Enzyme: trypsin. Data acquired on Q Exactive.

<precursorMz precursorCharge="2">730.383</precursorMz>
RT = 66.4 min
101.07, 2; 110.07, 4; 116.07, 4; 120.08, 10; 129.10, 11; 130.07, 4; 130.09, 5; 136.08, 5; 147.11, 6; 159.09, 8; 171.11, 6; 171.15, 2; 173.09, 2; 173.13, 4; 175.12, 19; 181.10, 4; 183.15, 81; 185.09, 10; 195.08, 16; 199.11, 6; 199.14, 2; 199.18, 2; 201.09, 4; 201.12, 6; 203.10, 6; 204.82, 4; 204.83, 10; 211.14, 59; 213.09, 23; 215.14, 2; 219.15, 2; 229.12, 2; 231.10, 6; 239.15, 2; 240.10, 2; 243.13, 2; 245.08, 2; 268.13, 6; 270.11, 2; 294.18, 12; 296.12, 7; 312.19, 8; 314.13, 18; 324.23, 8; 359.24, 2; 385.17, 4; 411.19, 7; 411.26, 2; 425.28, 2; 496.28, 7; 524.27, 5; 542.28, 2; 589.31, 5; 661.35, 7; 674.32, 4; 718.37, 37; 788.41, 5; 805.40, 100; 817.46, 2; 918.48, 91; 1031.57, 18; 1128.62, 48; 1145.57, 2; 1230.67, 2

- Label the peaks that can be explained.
  * 175.12 = y1
* 359.24 = y3
* 661.35 = y6
* 718.37 = y7
* 805.40 = y8
* 918.48 = y9
* 1031.57 = y10
* 1128.62 = y11
* 231.10 = b2
* 542.28 = b5
* 213.09 = b2-H2O
* 314.13 = b3-H2O
* 411.19 = b4-H2O
* 524.27 = b5-H2O
* 203.10 = a2
* 171.11 = internal TP-CO
* 173.13 = internal IS-CO
* 181.10 = internal TP-H2O
* 183.15 = internal PI-CO
* 199.11 = internal TP
* 201.12 = internal IS
* 211.14 = internal PI
* 294.18 = internal TPI-H2O
* 312.19 = internal TPI
* 324.23 = internal PII
* 411.26 = internal PIIS
* 425.28 = internal TPII

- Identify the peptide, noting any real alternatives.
  Q(deam)TTPIISGGMNALR - near certain, 99%

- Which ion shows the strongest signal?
  Peak at m/z 805.40, assigned y8: the last 8 residues (SGGMNALR), charge 1+.

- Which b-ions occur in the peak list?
  b2 and b5.